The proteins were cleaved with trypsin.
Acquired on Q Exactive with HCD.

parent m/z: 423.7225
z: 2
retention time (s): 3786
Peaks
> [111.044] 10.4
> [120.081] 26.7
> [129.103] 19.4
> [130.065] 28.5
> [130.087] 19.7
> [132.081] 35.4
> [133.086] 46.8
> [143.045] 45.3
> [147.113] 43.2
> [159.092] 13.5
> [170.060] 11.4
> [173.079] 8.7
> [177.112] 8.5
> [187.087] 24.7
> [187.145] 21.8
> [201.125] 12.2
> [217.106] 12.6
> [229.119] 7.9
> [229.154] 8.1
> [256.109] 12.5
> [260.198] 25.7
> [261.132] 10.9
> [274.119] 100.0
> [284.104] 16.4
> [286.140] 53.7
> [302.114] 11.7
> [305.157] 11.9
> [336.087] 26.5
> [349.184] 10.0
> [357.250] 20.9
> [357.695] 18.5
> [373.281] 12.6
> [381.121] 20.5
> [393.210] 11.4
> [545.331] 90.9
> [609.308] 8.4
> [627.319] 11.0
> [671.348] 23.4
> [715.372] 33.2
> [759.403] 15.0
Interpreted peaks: 129.10 [y1-H2O], 130.09 [y1-NH3], 147.11 [y1], 159.09 [Imm-W], 260.20 [y2], 274.12 [a2], 284.10 [b2-H2O], 286.14 [internal GDL], 302.11 [b2], 357.70 [y6-NH3++], 373.28 [y3], 545.33 [y5]
Ranking:
1. DWGDLIK: strong
Modified residues: none
Cleavages seen: 4 of 6
Residues whose order the peaks leave open: D1-W2, G3-D4